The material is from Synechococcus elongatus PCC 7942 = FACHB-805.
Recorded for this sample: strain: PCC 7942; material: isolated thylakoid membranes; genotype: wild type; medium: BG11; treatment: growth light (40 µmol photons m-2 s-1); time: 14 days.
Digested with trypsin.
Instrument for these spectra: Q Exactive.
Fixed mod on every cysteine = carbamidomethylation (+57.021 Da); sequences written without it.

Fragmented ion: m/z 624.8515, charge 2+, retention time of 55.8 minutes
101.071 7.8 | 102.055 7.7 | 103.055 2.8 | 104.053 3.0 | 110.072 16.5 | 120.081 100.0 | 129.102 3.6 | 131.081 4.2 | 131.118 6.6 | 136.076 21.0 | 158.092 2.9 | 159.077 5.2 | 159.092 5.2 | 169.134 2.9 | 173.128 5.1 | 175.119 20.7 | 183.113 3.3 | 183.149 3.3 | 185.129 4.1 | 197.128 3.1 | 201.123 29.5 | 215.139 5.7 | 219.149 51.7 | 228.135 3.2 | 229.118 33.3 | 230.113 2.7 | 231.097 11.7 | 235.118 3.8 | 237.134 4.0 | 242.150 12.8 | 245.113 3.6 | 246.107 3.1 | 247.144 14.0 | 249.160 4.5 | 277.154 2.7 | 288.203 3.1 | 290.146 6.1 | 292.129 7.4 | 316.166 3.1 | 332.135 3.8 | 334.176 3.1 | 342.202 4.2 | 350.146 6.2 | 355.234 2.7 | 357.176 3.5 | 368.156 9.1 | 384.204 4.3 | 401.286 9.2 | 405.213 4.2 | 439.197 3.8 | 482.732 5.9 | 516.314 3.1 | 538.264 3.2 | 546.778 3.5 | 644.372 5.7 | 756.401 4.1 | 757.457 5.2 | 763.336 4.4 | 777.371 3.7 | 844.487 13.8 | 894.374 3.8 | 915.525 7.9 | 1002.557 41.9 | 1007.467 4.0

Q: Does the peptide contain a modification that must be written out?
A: Nope.

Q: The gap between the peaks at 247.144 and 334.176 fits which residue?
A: Observed difference: 87.032. Matching residue: serine (S). Residue mass: 87.032.

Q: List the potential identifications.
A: FVSASLQDIIR
Probability: 0.99

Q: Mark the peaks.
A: 101.071 is imm Q, 120.081 is imm F, 131.081 is SA-CO internal, 158.092 is y1-NH3, 159.077 is SA internal, 173.128 is SL-CO internal, 175.119 is y1, 183.113 is SL-H2O internal, 201.123 is SL internal, 219.149 is a2, 229.118 is DI internal, 242.150 is LQ internal, 246.107 is SAS internal, 247.144 is b2, 288.203 is y2, 316.166 is b3-H2O, 334.176 is b3, 342.202 is DII internal, 357.176 is LQD internal, 401.286 is y3, 405.213 is b4, 516.314 is y4, 644.372 is y5, 757.457 is y6, 844.487 is y7, 915.525 is y8, 1002.557 is y9